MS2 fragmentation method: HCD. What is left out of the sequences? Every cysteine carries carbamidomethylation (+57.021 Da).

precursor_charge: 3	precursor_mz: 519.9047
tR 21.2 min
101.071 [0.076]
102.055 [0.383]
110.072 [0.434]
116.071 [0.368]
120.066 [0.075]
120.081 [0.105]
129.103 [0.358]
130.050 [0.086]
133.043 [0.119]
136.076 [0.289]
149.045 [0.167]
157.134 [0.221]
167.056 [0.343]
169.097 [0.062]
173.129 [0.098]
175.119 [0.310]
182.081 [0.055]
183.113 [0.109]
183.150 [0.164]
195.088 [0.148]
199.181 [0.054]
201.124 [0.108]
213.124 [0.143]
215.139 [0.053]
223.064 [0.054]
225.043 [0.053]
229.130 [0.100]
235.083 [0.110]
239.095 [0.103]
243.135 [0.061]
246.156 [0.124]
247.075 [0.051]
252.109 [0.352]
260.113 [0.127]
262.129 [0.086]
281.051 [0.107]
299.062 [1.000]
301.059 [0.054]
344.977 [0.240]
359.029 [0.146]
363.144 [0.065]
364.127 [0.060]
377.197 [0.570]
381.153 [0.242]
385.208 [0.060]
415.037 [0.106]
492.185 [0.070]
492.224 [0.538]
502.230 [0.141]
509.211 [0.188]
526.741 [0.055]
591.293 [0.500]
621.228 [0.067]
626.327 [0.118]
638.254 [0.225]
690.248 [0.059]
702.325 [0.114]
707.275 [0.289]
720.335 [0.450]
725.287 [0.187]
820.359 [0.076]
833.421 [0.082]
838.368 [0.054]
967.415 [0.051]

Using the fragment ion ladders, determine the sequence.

The neutral mass is 1556.692 Da for the 3+ precursor at m/z 519.9047.

y ladder, starting at 19.018 for water plus a proton, read from the C-terminus:
y1 175.119: +156.101 = R
y2 246.156: +71.037 = A
y3 377.197: +131.041 = M
y4 492.224: +115.027 = D
y5 591.293: +99.069 = V
y6 720.335: +129.042 = E
y7 833.421: +113.086 = L/I
Gap between the last y ion and the whole peptide (MH+): 724.28 = an unresolved gap

With a proton (1.007) as the starting point, the b ladder from the N-terminus reads:
b2 252.109: +251.102 = perhaps H + N (order unknown)
b3 381.153: +129.044 = E
b4 509.211: +128.058 = Q
b5 638.254: +129.043 = E
b6 725.287: +87.033 = S
b7 838.368: +113.081 = L/I
b8 967.415: +129.047 = E

These singly charged ions give only part of the sequence: [251.102]EQESLEVDMAR. Read L as L or I.

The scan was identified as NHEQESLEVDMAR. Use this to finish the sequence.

The gap of 251.102 is NH, calculated 251.102.
Whole peptide: calculated 1556.689 Da, measured 1556.692.

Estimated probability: 99%
Assignments: imm(Q) at 101.071 | imm(E) at 102.055 | imm(H) at 110.072 | SL-CO internal at 173.129 | y(1) at 175.119 | SL-H2O internal at 183.113 | SL internal at 201.124 | LE-CO internal at 215.139 | y(2)-NH3 at 229.130 | b(2)-NH3 at 235.083 | LE internal at 243.135 | y(2) at 246.156 | DM internal at 247.075 | b(2) at 252.109 | b(6)²⁺ at 363.144 | b(3)-NH3 at 364.127 | y(3) at 377.197 | b(3) at 381.153 | b(4)-NH3 at 492.185 | y(4) at 492.224 | b(4) at 509.211 | y(5) at 591.293 | b(5)-NH3 at 621.228 | b(5) at 638.254 | y(6)-H2O at 702.325 | b(6)-H2O at 707.275 | y(6) at 720.335 | b(6) at 725.287 | b(7)-H2O at 820.359 | y(7) at 833.421 | b(7) at 838.368 | b(8) at 967.415